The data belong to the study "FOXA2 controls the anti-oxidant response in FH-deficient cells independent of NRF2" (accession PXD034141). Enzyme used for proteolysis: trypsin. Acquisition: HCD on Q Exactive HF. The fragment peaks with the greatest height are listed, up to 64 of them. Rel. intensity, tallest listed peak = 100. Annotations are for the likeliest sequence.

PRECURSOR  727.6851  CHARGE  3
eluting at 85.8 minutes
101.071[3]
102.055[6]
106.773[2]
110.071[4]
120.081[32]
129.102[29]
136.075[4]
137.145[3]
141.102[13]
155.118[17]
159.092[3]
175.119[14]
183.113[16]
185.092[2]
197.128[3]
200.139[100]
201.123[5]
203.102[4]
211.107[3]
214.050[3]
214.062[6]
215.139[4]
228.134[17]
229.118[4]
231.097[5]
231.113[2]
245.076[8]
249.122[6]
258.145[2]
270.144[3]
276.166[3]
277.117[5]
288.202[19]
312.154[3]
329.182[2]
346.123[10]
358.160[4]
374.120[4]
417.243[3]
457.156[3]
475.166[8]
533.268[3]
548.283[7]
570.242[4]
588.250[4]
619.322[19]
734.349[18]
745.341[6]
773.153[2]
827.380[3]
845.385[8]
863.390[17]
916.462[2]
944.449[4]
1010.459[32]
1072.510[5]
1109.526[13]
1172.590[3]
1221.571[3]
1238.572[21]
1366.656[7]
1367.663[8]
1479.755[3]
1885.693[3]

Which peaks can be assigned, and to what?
{"175.119": "y1", "288.202": "y2", "417.243": "y3", "548.283": "y4", "619.322": "y5", "734.349": "y6", "863.390": "y7", "1010.459": "y8", "1109.526": "y9", "1238.572": "y10", "1366.656": "y11", "1479.755": "y12", "228.134": "b2", "329.182": "b3", "1072.510": "b9", "845.385": "y7-18", "211.107": "b2-17", "312.154": "b3-17", "200.139": "a2", "197.128": "int. IT-18", "201.123": "int. EV-28", "203.102": "int. TE-28", "215.139": "int. IT", "229.118": "int. EV", "231.097": "int. TE", "245.076": "int. ED", "249.122": "int. FE-28", "258.145": "int. KE", "277.117": "int. FE", "346.123": "int. TED", "358.160": "int. DEL", "374.120": "int. EDE", "475.166": "int. TEDE", "102.055": "E immonium", "120.081": "F immonium", "1367.663": "y11 M+1"}

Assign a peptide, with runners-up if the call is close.
NITEDELKEVFEDAMEIR (0.99)

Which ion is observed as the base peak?
m/z 200.139 = a2; the first 2 residues (NI), charge 1+, minus CO.

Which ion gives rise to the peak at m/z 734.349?
Peak m/z 734.349 -> y6: the last 6 residues (DAMEIR), charge 1+.